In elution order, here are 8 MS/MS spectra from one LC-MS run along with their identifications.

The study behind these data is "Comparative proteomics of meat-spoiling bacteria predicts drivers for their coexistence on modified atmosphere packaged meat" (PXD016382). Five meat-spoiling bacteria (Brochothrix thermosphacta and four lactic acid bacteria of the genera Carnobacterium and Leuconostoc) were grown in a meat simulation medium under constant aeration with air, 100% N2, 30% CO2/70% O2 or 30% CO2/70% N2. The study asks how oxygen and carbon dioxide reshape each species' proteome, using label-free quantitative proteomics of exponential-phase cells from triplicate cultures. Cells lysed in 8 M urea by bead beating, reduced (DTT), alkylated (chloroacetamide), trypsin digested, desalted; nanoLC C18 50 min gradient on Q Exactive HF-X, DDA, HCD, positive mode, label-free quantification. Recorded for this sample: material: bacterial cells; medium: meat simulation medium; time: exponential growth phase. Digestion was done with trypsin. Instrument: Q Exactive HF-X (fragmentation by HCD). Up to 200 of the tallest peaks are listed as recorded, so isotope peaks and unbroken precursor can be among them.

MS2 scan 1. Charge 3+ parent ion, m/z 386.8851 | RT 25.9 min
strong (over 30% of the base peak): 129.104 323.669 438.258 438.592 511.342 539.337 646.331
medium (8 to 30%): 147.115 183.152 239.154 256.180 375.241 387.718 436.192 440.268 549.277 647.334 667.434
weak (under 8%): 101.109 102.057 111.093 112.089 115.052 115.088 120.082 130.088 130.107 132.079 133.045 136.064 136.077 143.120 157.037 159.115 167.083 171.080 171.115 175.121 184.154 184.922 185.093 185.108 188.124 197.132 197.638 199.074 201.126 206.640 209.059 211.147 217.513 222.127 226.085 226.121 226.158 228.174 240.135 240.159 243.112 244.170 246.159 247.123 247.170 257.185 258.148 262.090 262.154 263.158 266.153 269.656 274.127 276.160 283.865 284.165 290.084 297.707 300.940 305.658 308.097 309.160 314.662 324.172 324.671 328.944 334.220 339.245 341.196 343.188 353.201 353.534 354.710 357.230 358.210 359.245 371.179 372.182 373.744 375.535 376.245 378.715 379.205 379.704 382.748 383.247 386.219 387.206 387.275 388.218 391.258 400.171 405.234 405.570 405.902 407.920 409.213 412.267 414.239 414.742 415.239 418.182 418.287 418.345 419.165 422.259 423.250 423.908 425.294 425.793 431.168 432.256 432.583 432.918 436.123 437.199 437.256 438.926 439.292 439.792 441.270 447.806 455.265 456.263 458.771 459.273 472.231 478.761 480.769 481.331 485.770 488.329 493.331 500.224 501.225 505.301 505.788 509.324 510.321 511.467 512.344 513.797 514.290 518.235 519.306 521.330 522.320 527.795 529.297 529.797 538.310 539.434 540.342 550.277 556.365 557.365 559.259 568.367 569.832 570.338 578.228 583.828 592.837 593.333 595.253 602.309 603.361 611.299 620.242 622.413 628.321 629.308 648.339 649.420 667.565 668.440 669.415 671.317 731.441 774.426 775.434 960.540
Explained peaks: 175.121 is y1 +R, 262.154 is y2 +S, 375.241 is y3 +I, 188.124 is y3++, 488.329 is y4 +I, 603.361 is y5 +D, 423.250 is y7++ +NK, 458.771 is y8++ +A, 243.112 is b2 +NQ, 671.317 is b6, 357.230 is y3-H2O, 358.210 is y3-NH3, 513.797 is y9-H2O++, 514.290 is y9-NH3++, 226.085 is b2-NH3, 101.109 is imm K, 112.089 is imm R-NH3, 263.158 is y2 13C, 376.245 is y3 13C, 459.273 is y8++ 13C
Putative peptide: NQANKDIISR - fairly high
Modifications: none
Molecular formula: C47H83N17O17
Calculated monoisotopic mass: 1157.6153 Da
Explained intensity: 4%
Protein match: Transglutaminase family protein (RAK27_00225, A0AAW9JTR6)
Residues: 466-475

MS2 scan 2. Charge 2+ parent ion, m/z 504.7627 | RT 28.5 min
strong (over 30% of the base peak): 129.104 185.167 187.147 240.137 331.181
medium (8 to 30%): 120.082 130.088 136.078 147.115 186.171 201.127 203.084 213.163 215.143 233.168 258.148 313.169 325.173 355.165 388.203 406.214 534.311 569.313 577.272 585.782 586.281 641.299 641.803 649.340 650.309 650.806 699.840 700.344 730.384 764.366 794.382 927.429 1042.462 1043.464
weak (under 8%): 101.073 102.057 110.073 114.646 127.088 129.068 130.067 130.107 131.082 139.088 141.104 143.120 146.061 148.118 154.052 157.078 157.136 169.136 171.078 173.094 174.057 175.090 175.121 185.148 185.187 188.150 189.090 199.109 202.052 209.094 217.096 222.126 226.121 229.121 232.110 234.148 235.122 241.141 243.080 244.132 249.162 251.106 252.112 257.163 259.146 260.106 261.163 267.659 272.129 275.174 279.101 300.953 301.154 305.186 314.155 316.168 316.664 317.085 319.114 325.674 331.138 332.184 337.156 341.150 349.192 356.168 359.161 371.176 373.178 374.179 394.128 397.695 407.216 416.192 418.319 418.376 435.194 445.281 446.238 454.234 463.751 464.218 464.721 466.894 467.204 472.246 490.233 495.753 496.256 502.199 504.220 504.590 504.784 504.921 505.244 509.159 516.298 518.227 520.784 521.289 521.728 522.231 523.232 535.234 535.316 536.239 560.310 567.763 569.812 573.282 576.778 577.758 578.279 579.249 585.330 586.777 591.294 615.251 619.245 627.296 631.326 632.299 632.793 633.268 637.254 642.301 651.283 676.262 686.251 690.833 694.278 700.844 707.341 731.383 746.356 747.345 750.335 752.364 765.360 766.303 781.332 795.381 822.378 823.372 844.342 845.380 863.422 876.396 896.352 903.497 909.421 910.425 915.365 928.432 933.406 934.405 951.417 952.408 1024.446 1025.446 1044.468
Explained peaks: 147.115 is y1 +K, 275.174 is y2 +Q, 445.281 is y4 +GI, 560.310 is y5 +D, 707.341 is y6 +M(+15.99), 794.382 is y7 +S, 397.695 is y7++, 454.234 is y8++ +L, 215.143 is b2 +TL, 129.104 is y1-H2O, 130.088 is y1-NH3, 257.163 is y2-H2O, 258.148 is y2-NH3, 730.384 is y7-CH4SO, 845.380 is b8-NH3, 187.147 is a2, 495.753 is parent-H2O++, 101.073 is imm Q, 130.107 is y1-H2O 13C, 148.118 is y1 13C, 188.150 is a2 13C, 496.256 is parent-H2O++ 13C, 731.383 is y7-CH4SO 13C, 795.381 is y7 13C
Putative peptide: TLSM(+15.99)DGIQK - high
Modifications: oxidation on M4
Molecular formula: C41H73N11O16S
Calculated monoisotopic mass: 1007.4957 Da
Explained intensity: 23%
Protein match: Transketolase (tkt, A0AAW9JZU0)
Residues: 15-23

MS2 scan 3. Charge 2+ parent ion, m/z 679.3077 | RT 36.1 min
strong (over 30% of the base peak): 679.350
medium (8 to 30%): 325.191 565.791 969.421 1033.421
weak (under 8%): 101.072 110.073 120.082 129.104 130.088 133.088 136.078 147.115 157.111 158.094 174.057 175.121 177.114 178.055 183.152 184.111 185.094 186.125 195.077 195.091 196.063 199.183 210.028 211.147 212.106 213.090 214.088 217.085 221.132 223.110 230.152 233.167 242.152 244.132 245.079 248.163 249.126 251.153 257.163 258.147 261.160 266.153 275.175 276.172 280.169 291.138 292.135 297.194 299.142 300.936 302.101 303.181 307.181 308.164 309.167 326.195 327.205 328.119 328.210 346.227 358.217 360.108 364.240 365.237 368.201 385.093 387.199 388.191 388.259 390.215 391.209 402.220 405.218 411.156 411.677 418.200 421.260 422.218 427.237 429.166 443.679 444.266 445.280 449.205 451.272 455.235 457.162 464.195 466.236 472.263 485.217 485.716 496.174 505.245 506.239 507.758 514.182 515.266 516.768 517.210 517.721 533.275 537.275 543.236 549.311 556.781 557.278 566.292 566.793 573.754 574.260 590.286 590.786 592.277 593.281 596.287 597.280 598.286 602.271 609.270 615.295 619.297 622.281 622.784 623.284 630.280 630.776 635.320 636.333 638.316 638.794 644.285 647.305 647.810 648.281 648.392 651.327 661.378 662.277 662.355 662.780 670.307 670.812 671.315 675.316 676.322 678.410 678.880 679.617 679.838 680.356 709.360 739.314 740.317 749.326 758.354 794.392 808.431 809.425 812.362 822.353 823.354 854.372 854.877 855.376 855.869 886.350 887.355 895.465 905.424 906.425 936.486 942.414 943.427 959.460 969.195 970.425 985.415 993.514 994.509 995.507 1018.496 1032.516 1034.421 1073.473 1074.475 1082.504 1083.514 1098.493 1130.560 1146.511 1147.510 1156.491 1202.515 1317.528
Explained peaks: 175.121 is y1 +R, 303.181 is y3 +GA, 390.215 is y4 +S, 505.245 is y5 +D, 592.277 is y6 +S, 739.314 is y7 +M(+15.99), 886.350 is y8 +M(+15.99), 443.679 is y8++, 1033.421 is y9 +F, 517.210 is y9++, 1146.511 is y10 +I, 573.754 is y10++, 622.281 is y11++ +P, 212.106 is b2 +NP, 325.191 is b3 +I, 472.263 is b4 +F, 619.297 is b5 +M(+15.99), 157.111 is y1-H2O, 158.094 is y1-NH3, 675.316 is y7-CH4SO, 822.353 is y8-CH4SO, 411.677 is y8-CH4SO++, 969.421 is y9-CH4SO, 485.217 is y9-CH4SO++, 1082.504 is y10-CH4SO, 590.286 is y11-CH4SO++, 195.077 is b2-NH3, 307.181 is b3-H2O, 308.164 is b3-NH3, 455.235 is b4-NH3, 602.271 is b5-NH3, 184.111 is a2, 297.194 is a3, 444.266 is a4, 647.305 is parent-CH4SO++, 670.307 is parent-H2O++, 358.217 is internal-PIF, 120.082 is imm F, 309.167 is b3-NH3 13C, 326.195 is b3 13C, 485.716 is y9-CH4SO++ 13C, 574.260 is y10++ 13C, 590.786 is y11-CH4SO++ 13C, 593.281 is y6 13C, 622.784 is y11++ 13C, 623.284 is y11++ 13C2, 647.810 is parent-CH4SO++ 13C, 670.812 is parent-H2O++ 13C, 671.315 is parent-H2O++ 13C2, 676.322 is y7-CH4SO 13C, 740.317 is y7 13C, 823.354 is y8-CH4SO 13C, 887.355 is y8 13C, 970.425 is y9-CH4SO 13C, 1034.421 is y9 13C, 1083.514 is y10-CH4SO 13C, 1147.510 is y10 13C
Putative peptide: NPIFM(+15.99)M(+15.99)SDSGAR - high
Modifications: oxidation on M5 and oxidation on M6
Molecular formula: C55H88N16O20S2
Calculated monoisotopic mass: 1356.5802 Da
Explained intensity: 30%
Probably co-isolated: YYHSTFDAINK, 2+, precursor 679.83. Ions: 147.115 is y1, 261.160 is y2, 445.280 is y4, 808.431 is y7, 895.465 is y8, 985.415 is b8

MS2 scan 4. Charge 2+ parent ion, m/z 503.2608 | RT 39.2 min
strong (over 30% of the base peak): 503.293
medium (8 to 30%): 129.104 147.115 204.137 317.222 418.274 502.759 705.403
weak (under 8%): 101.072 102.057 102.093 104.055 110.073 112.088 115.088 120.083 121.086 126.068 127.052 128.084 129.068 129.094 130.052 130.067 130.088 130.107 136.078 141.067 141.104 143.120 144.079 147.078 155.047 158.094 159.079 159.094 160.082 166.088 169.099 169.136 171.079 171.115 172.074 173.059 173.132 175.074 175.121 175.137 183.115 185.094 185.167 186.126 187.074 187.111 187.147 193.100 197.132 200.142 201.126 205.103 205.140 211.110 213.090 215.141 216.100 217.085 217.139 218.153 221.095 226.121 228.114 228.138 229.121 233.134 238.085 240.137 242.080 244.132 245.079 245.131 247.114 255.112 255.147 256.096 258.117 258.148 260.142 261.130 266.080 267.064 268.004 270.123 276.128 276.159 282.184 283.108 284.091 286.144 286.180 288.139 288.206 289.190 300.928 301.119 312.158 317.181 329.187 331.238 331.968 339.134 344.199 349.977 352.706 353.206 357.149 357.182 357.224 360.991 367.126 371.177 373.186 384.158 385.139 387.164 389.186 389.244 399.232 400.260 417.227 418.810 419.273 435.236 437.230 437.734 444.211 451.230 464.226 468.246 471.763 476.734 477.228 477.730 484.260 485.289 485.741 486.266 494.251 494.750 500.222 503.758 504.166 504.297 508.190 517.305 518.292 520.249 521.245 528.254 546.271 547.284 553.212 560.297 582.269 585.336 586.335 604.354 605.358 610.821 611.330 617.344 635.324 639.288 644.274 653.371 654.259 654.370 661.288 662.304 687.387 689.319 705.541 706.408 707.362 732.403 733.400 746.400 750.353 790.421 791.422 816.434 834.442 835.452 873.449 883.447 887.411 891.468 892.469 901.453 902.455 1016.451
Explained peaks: 147.115 is y1 +K, 204.137 is y2 +G, 317.222 is y3 +I, 418.274 is y4 +T, 604.354 is y5 +W, 705.403 is y6 +T, 353.206 is y6++, 834.442 is y7 +E, 891.468 is y8 +G, 172.074 is b2 +NG, 301.119 is b3 +E, 129.104 is y1-H2O, 130.088 is y1-NH3, 186.126 is y2-H2O, 187.111 is y2-NH3, 400.260 is y4-H2O, 201.126 is y4-NH3++, 687.387 is y6-H2O, 344.199 is y6-H2O++, 816.434 is y7-H2O, 437.230 is y8-H2O++, 155.047 is b2-NH3, 283.108 is b3-H2O, 284.091 is b3-NH3, 384.158 is b4-H2O, 385.139 is b4-NH3, 144.079 is a2, 494.251 is parent-H2O++, 371.177 is internal-TWT-H2O, 389.186 is internal-TWT, 102.057 is imm E, 159.094 is imm W, 205.140 is y2 13C, 419.273 is y4 13C, 437.734 is y8-H2O++ 13C, 494.750 is parent-H2O++ 13C, 605.358 is y5 13C, 706.408 is y6 13C, 835.452 is y7 13C, 892.469 is y8 13C
Putative peptide: NGETWTIGK - high
Modifications: none
Molecular formula: C44H68N12O15
Calculated monoisotopic mass: 1004.4927 Da
Explained intensity: 30%
Protein match: YopX protein domain-containing protein (RAK27_17645, A0AAW9KEC1)
Residues: 14-22

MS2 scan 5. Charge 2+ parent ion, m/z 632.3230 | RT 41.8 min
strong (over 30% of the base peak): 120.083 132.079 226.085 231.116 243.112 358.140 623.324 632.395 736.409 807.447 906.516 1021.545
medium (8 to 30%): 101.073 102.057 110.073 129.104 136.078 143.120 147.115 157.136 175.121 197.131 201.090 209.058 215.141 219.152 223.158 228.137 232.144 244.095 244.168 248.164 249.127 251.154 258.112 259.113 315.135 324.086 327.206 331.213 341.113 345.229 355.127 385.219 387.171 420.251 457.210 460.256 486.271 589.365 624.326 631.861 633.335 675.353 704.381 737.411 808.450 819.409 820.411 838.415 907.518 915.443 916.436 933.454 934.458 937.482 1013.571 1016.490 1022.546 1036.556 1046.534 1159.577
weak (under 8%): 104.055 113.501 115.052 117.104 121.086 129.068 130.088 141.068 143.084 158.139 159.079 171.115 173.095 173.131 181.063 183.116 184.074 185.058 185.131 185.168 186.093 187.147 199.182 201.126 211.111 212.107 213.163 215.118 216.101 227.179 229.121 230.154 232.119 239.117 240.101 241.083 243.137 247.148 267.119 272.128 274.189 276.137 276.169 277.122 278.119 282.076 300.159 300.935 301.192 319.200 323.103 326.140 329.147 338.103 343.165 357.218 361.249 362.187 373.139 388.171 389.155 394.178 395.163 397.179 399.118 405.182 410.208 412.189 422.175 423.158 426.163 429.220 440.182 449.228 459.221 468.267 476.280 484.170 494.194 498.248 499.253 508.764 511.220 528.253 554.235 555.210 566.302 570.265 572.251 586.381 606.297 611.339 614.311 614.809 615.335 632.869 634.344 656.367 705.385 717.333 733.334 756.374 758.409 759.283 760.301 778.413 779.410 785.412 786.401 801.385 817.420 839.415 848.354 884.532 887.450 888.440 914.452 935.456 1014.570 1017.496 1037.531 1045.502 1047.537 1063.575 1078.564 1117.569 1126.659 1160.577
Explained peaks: 175.121 is y1 +R, 232.144 is y2 +G, 331.213 is y3 +V, 460.256 is y4 +E, 623.324 is y5 +Y, 736.409 is y6 +L, 807.447 is y7 +A, 906.516 is y8 +V, 1021.545 is y9 +D, 243.112 is b2 +NQ, 358.140 is b3 +D, 457.210 is b4 +V, 528.253 is b5 +A, 606.297 is y5-NH3, 566.302 is y10-H2O++, 226.085 is b2-NH3, 341.113 is b3-NH3, 440.182 is b4-NH3, 511.220 is b5-NH3, 215.118 is a2, 343.165 is internal-QDV, 101.073 is imm Q, 102.057 is imm E, 136.078 is imm Y, 624.326 is y5 13C, 737.411 is y6 13C, 808.450 is y7 13C, 907.518 is y8 13C, 1022.546 is y9 13C
Putative peptide: NQDVALYEVGR - fairly high
Modifications: none
Molecular formula: C54H86N16O19
Calculated monoisotopic mass: 1262.6255 Da
Explained intensity: 33%
Protein match: Phenylalanine--tRNA ligase beta subunit (pheT, A0AAW9K3W0)
Residues: 574-584

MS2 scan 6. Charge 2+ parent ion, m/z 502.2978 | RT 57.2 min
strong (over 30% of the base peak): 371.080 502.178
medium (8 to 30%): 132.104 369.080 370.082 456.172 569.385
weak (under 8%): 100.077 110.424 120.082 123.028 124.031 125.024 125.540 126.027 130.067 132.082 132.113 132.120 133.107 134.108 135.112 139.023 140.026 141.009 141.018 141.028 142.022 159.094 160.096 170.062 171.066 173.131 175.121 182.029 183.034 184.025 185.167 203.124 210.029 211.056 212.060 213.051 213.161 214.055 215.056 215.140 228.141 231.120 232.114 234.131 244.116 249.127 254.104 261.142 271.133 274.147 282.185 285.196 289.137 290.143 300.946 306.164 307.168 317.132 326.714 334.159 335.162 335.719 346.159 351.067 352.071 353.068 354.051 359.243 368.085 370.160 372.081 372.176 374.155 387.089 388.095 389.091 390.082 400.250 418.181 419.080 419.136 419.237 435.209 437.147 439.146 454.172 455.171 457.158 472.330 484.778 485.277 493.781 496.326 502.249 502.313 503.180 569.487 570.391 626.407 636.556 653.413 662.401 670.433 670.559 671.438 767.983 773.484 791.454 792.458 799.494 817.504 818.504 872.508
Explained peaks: 175.121 is y1 +R, 359.243 is y3 +AL, 472.330 is y4 +L, 569.385 is y5 +P, 285.196 is y5++, 670.433 is y6 +T, 335.719 is y6++, 817.504 is y7 +F, 334.159 is b2 +WF, 435.209 is b3 +T, 653.413 is y6-NH3, 326.714 is y6-H2O++, 799.494 is y7-H2O, 400.250 is y7-H2O++, 306.164 is a2, 493.781 is parent-NH3++, 120.082 is imm F, 159.094 is imm W, 160.096 is imm W 13C, 307.168 is a2 13C, 335.162 is b2 13C, 570.391 is y5 13C, 671.438 is y6 13C, 818.504 is y7 13C
Putative peptide: WFTPLALR - fairly high
Modifications: none
Molecular formula: C50H74N12O10
Calculated monoisotopic mass: 1002.5651 Da
Explained intensity: 11%
Protein match: ABC transporter permease (RAK27_17095, A0AAW9JXR7)
Residues: 201-208

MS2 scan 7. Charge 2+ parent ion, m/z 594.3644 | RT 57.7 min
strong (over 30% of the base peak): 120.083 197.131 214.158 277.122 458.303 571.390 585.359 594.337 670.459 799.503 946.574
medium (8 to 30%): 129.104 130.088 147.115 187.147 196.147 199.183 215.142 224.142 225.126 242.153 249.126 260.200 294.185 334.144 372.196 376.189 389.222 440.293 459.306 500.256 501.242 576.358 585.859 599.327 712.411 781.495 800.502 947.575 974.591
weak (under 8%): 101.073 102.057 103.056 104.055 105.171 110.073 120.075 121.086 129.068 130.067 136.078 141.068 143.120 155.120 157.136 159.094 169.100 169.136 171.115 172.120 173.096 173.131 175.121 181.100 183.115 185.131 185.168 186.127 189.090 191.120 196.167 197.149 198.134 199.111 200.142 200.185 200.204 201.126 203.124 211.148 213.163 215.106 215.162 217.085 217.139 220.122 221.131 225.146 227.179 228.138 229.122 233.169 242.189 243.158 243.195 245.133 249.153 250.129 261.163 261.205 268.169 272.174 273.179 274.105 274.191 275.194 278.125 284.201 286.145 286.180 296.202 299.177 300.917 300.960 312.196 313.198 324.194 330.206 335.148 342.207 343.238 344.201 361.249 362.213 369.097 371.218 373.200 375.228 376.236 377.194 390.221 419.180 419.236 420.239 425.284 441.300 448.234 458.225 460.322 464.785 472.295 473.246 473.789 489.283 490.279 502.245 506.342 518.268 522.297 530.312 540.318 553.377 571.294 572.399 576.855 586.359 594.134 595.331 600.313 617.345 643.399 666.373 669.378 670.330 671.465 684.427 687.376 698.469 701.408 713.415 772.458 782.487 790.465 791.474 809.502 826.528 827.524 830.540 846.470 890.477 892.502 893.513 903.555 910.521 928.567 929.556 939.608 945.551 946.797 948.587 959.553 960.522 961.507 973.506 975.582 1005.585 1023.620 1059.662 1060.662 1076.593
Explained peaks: 147.115 is y1 +K, 260.200 is y2 +L, 361.249 is y3 +T, 458.303 is y4 +P, 571.390 is y5 +L, 670.459 is y6 +V, 799.503 is y7 +E, 946.574 is y8 +F, 473.789 is y8++, 1059.662 is y9 +L, 242.153 is b2 +QL, 389.222 is b3 +F, 518.268 is b4 +E, 129.104 is y1-H2O, 130.088 is y1-NH3, 242.189 is y2-H2O, 343.238 is y3-H2O, 440.293 is y4-H2O, 553.377 is y5-H2O, 781.495 is y7-H2O, 928.567 is y8-H2O, 464.785 is y8-H2O++, 224.142 is b2-H2O, 225.126 is b2-NH3, 372.196 is b3-NH3, 500.256 is b4-H2O, 501.242 is b4-NH3, 599.327 is b5-H2O, 600.313 is b5-NH3, 712.411 is b6-H2O, 910.521 is b8-H2O, 101.073 is a1, 214.158 is a2, 585.359 is parent-H2O++, 171.115 is internal-PT-CO, 181.100 is internal-PT-H2O, 185.168 is internal-VL-CO, 187.147 is internal-TL-CO, 197.131 is internal-TL-H2O, 199.111 is internal-PT, 201.126 is internal-EV-CO, 211.148 is internal-LP, 213.163 is internal-VL, 215.142 is internal-TL, 229.122 is internal-EV, 233.169 is internal-LF-CO, 261.163 is internal-LF, 277.122 is internal-FE, 294.185 is internal-LPT-H2O, 312.196 is internal-LPT, 324.194 is internal-EVL-H2O, 342.207 is internal-EVL, 376.189 is internal-FEV, 425.284 is internal-LPTL, 102.057 is imm E, 120.083 is imm F, 121.086 is imm F 13C, 172.120 is internal-PT-CO 13C, 198.134 is internal-TL-H2O 13C, 215.162 is a2 13C, 225.146 is b2-H2O 13C, 243.158 is b2 13C, 243.195 is y2-H2O 13C, 261.205 is y2 13C, 278.125 is internal-FE 13C, 313.198 is internal-LPT 13C, 373.200 is b3-NH3 13C, 377.194 is internal-FEV 13C, 441.300 is y4-H2O 13C, 459.306 is y4 13C, 502.245 is b4-NH3 13C, 572.399 is y5 13C, 585.859 is parent-H2O++ 13C, 586.359 is parent-H2O++ 13C2, 671.465 is y6 13C, 713.415 is b6-H2O 13C, 800.502 is y7 13C, 947.575 is y8 13C, 1060.662 is y9 13C
Putative peptide: QLFEVLPTLK - high
Modifications: none
Molecular formula: C57H94N12O15
Calculated monoisotopic mass: 1186.6962 Da
Explained intensity: 71%
Protein match: D-alanine--D-alanyl carrier protein ligase (dltA, A0AAW9K4U0)
Residues: 229-238
Probably co-isolated: TFIQLITPVR, 2+, precursor 594.37. Ions: 175.121 is y1, 249.126 is b2, 274.191 is y2, 362.213 is b3, 472.295 is y4, 698.469 is y6, 826.528 is y7, 939.608 is y8

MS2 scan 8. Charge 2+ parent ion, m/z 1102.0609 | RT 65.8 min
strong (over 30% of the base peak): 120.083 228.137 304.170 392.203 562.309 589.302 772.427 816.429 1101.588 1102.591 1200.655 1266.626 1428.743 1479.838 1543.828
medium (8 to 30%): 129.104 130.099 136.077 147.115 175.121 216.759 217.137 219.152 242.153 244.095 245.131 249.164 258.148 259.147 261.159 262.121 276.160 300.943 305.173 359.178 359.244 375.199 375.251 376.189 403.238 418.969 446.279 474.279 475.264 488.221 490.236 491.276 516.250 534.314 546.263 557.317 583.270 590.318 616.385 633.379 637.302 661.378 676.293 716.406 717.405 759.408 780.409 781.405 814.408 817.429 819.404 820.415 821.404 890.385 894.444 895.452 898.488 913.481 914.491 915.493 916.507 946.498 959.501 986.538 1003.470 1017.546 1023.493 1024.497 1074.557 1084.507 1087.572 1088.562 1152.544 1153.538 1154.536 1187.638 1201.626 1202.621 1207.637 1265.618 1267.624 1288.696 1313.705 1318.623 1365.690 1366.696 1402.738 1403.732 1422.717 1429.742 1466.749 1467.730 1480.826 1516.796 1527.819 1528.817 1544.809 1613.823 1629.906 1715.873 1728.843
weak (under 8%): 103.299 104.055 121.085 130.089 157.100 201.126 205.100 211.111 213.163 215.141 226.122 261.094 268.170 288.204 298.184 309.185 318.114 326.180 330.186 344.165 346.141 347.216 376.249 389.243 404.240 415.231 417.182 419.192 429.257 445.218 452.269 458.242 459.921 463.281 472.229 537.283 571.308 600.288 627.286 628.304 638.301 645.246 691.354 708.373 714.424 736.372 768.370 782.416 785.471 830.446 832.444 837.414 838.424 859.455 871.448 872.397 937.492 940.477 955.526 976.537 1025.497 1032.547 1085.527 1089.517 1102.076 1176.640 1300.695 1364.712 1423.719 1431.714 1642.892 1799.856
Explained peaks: 147.115 is y1 +K, 261.159 is y2 +N, 376.189 is y3 +D, 475.264 is y4 +V, 589.302 is y5 +N, 759.408 is y7 +GI, 816.429 is y8 +G, 915.493 is y9 +V, 986.538 is y10 +A, 1313.705 is y13 +LVD, 1428.743 is y14 +D, 1527.819 is y15 +V, 1715.873 is y17 +GM, 228.137 is b2 +IN, 359.178 is b3 +M, 488.221 is b4 +E, 676.293 is b6 +GM, 890.385 is b8 +VD, 1003.470 is b9 +L, 1728.843 is b17, 129.104 is y1-H2O, 130.089 is y1-NH3, 211.111 is b2-NH3, 1085.527 is b10-NH3, 318.114 is internal-MEG, 417.182 is internal-EGMV, 104.055 is imm M, 817.429 is y8 13C, 1429.742 is y14 13C, 1528.817 is y15 13C
Putative peptide: INMEGMVDLVDAVGGINVDNK - high
Modifications: none
Molecular formula: C92H155N25O33S2
Calculated monoisotopic mass: 2202.0661 Da
Explained intensity: 18%
Protein match: LCP family protein (RAK27_08955, A0AAW9JVX7)
Residues: 179-199
Probably co-isolated: VAPFFVPM(+15.99)VIGNMAAGNIAIR, 2+, precursor 1102.60. Ions: 175.121 is y1, 268.170 is b3, 288.204 is y2, 359.244 is y3, 562.309 is b5, 661.378 is b6, 785.471 is y8, 916.507 is y9, 1288.696 is b12, 1543.828 is y15, 1642.892 is y16